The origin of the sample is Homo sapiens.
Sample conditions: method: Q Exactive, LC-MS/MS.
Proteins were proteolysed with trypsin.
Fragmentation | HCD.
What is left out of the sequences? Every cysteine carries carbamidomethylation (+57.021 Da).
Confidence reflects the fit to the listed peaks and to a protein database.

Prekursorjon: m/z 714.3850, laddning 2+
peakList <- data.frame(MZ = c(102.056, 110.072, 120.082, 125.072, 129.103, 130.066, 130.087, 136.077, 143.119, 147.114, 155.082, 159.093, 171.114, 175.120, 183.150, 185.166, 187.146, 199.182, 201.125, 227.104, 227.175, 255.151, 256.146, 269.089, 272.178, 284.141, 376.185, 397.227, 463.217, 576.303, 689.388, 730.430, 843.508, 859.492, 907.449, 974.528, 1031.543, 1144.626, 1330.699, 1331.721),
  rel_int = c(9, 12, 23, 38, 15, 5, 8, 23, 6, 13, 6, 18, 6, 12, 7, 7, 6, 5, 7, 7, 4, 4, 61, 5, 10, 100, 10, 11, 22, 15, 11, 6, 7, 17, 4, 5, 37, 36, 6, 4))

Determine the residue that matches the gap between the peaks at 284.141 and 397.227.
Observed difference: 113.086. Matching residue: leucine or isoleucine (L/I). Residue mass: 113.084.

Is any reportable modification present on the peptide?
None to report.

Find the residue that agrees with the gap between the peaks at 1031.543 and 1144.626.
The gap equals 113.083 and corresponds to leucine or isoleucine (L/I), which has a residue mass of 113.084.

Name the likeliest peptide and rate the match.
PWLGDGLLLSGGDK
ID confidence: high, 99%
Close rivals: -

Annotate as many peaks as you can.
129.103 is y1-H2O, 130.087 is y1-NH3, 143.119 is int(LG-CO), 147.114 is y1, 159.093 is immonium W, 171.114 is int(LG), 199.182 is int(LL-CO), 201.125 is int(LS), 227.175 is int(LL), 256.146 is a2, 284.141 is b2, 376.185 is y4, 397.227 is b3, 463.217 is y5, 576.303 is y6, 689.388 is y7, 859.492 is y9, 974.528 is y10, 1031.543 is y11, 1144.626 is y12, 1330.699 is y13

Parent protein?
Cytochrome P450 4F11 (CYP4F11, Q9HBI6), residues 130 to 143.

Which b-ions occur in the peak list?
b2 and b3.